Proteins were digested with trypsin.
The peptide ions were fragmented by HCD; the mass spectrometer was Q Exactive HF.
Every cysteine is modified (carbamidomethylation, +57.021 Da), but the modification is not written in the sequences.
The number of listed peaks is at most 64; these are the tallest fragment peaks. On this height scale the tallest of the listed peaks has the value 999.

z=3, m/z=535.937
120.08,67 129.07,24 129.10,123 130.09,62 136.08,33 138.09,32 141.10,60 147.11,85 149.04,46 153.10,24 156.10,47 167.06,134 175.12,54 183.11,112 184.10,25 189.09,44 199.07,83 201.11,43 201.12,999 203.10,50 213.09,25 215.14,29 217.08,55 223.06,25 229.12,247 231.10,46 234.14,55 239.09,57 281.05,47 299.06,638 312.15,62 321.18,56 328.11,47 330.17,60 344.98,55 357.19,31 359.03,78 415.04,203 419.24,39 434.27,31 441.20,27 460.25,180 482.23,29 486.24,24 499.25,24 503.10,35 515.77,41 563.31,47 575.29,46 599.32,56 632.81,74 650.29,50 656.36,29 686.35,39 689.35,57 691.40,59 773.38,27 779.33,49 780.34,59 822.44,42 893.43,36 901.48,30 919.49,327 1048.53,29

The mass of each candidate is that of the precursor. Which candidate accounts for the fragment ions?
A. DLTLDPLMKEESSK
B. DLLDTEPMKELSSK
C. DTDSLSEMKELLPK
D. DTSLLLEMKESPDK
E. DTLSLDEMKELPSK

B. Compare the matched b and y ions: 7 for A, 12 for B, 2 for C, 3 for D and 4 for E.

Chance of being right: 0.99
Interpreted peaks:
- a(2), 201.12
- y(8), 919.49
- b(2), 229.12
- y(8)^2, 460.25
- y(1)-18, 129.10
- y(1), 147.11
- internal-DT-18, 199.07
- y(11)^2, 632.81
- internal-LDT-18, 312.15
- y(1)-17, 130.09
- internal-LDT, 330.17
- y(6), 691.40
- y(12)^2, 689.35
- internal-PMKEL, 599.32
- y(3), 321.18
- internal-DT, 217.08
- y(2), 234.14
- internal-TE-28, 203.10
- internal-TE, 231.10
- y(10)^2, 575.29
- internal-DT-28, 189.09
- y(7), 822.44
- y(9)-18^2, 515.77
- internal-PMKELS, 686.35
- internal-PMK, 357.19
- y(8)-18, 901.48
- y(9), 1048.53
- internal-TE-18, 213.09
- internal-EPMK, 486.24